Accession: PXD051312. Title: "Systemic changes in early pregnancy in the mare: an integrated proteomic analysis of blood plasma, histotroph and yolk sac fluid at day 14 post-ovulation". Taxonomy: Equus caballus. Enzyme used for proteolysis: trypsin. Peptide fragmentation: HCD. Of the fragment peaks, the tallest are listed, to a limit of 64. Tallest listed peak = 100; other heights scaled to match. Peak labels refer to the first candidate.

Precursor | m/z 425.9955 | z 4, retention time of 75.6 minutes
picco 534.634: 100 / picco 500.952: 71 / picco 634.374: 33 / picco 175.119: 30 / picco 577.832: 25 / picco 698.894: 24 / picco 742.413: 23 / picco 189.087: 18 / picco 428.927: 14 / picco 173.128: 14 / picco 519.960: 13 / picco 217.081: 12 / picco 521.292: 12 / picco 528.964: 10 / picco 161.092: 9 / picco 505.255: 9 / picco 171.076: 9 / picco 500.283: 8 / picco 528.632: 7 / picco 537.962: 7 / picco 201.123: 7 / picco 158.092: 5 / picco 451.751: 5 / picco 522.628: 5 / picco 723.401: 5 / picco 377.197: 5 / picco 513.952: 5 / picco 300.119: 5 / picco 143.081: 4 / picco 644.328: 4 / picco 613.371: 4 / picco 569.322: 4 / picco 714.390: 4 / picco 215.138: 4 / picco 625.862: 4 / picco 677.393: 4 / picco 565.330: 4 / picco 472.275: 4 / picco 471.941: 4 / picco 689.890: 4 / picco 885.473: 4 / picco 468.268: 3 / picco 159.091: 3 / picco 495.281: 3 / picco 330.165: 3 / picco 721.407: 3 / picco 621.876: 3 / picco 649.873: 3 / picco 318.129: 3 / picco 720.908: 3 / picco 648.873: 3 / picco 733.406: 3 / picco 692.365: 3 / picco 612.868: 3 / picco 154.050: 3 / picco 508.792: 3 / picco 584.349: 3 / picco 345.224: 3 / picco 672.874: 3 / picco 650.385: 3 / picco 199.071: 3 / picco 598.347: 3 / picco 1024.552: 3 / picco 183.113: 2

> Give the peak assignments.
- 175.119: y1 +R
- 377.197: y3 +AM
- 505.255: y4 +Q
- 451.751: y7++ +QLR
- 428.927: y10+++ +LLR
- 471.941: y11+++ +E
- 500.952: y12+++ +S
- 534.634: y13+++ +T
- 201.123: b2 +VT
- 158.092: y1-NH3
- 644.328: y5-NH3
- 885.473: y7-NH3
- 521.292: y8-NH3++
- 577.832: y9-NH3++
- 634.374: y10-NH3++
- 698.894: y11-NH3++
- 742.413: y12-NH3++
- 183.113: b2-H2O
- 689.890: b12-NH3++
- 173.128: a2
- 161.092: TS-CO internal
- 171.076: TS-H2O internal
- 189.087: TS internal
- 199.071: SE-H2O internal
- 217.081: SE internal
- 300.119: TSE-H2O internal
- 318.129: TSE internal
- 330.165: SEL internal
- 472.275: y11+++ isotope

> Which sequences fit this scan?
  VTSELLRQLRQAMR - 0.99

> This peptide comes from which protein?
Xaa-Pro aminopeptidase 1 (XPNPEP1, F6VSD4), residues 48 to 61.

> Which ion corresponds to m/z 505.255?
m/z 505.255, ion y4, the last 4 residues (QAMR), charge 1+.